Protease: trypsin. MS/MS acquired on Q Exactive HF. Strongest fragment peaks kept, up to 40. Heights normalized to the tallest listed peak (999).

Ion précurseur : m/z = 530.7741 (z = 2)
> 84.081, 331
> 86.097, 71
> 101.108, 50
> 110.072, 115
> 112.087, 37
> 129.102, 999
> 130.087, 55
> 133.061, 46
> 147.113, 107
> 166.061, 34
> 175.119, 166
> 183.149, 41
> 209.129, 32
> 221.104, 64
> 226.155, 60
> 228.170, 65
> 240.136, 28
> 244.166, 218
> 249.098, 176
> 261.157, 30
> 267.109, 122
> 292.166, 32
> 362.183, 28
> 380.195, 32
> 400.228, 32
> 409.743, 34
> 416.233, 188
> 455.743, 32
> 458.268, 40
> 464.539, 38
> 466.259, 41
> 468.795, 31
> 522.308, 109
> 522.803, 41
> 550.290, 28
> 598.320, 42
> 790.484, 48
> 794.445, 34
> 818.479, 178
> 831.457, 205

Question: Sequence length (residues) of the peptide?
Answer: Its length is 8 residues.

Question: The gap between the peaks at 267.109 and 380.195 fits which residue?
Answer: Observed 113.086, residue mass 113.084, matched to leucine or isoleucine (L/I).

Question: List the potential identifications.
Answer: {"EHIEKYKN": "99%"}

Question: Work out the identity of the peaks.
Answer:
mz,ion
84.081,immonium K-NH3
249.098,b2-H2O
267.109,b2
110.072,immonium H
86.097,immonium L/I
101.108,immonium K
133.061,y1
466.259,y7^2
794.445,y6
455.743,b7-H2O^2
380.195,b3
261.157,y2
362.183,b3-H2O

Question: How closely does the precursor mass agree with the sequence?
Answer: Referenced to the computed m/z of 530.7747, the error is -1.2 ppm.